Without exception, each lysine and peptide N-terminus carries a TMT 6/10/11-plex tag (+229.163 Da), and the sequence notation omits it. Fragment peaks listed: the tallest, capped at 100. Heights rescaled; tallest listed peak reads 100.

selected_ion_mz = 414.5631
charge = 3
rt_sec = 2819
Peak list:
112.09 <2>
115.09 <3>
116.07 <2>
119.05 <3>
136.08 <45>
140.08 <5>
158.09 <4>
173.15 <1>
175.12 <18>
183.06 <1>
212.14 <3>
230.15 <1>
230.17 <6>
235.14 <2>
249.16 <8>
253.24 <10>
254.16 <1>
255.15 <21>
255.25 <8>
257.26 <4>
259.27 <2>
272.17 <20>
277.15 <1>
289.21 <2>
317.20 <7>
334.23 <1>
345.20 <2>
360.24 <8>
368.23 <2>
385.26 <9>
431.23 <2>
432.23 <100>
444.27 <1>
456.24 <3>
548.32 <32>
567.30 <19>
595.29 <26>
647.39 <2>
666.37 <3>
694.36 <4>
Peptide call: SDYVYLPR 0.99
Calculated mass: 1240.6655 Da; Precursor mass error: +1.6 ppm; Explained intensity: 84%; Bonds covered: 7 of 7; Order not fixed by the main ion series: none
Marked peaks:
| m/z | ion |
|---|---|
| 175.12 | y1 +R |
| 272.17 | y2 +P |
| 385.26 | y3 +L |
| 548.32 | y4 +Y |
| 647.39 | y5 +V |
| 317.20 | b1 +S |
| 432.23 | b2 +D |
| 595.29 | b3 +Y |
| 694.36 | b4 +V |
| 158.09 | y1-NH3 |
| 254.16 | y2-H2O |
| 255.15 | y2-NH3 |
| 368.23 | y3-NH3 |
| 289.21 | a1 |
| 567.30 | a3 |
| 666.37 | a4 |
| 249.16 | internal YL-CO |
| 277.15 | internal YL |
| 112.09 | R-NH3 immonium |
| 136.08 | Y immonium |
| 230.17 | whole tag |

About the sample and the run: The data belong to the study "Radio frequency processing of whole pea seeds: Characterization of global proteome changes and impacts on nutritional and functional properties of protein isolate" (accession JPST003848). The sample under study is from Lathyrus oleraceus subsp. oleraceus. Experimental condition: material: seed protein isolate. For digestion, trypsin was used. Spectrometer: Q Exactive.